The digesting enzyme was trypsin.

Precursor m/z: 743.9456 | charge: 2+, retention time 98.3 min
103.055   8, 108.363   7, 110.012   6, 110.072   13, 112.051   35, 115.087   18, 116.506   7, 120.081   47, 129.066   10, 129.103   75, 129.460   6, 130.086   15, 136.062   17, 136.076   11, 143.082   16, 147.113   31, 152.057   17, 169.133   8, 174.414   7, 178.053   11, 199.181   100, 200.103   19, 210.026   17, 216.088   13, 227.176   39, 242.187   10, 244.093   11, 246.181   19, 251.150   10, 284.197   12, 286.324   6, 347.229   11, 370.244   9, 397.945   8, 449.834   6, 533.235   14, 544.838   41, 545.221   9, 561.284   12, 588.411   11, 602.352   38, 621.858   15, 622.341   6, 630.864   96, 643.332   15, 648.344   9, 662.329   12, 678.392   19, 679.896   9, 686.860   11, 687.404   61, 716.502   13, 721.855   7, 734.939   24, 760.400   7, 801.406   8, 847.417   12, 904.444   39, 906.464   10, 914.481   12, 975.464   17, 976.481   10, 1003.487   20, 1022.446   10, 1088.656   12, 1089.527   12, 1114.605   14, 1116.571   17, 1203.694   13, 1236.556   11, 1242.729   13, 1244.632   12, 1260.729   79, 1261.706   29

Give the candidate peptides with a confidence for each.
ILGN(deam)GSLDKKLTVK
Confidence in the match: 0.99

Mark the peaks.
129.103 y1-H2O | 130.086 y1-NH3 | 147.113 y1 | 199.181 a2 | 227.176 b2 | 242.187 KL internal | 246.181 y2 | 284.197 b3 | 347.229 y3 | 544.838 y10²⁺ | 588.411 y5 | 602.352 y11²⁺ | 621.858 y12-H2O²⁺ | 630.864 y12²⁺ | 687.404 y13²⁺ | 716.502 y6 | 734.939 precursor-H2O²⁺ | 1203.694 y11

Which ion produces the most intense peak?
The ion observed at m/z 199.181 is a2. It represents the first 2 residues (IL), charge 1+, minus CO.

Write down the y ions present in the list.
y1, y2, y3, y5, y6, y10, y11, y12 and y13.

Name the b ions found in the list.
b2 and b3.

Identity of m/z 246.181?
Ion: y2. m/z: 246.181. Corresponds to the last 2 residues (VK), charge 1+.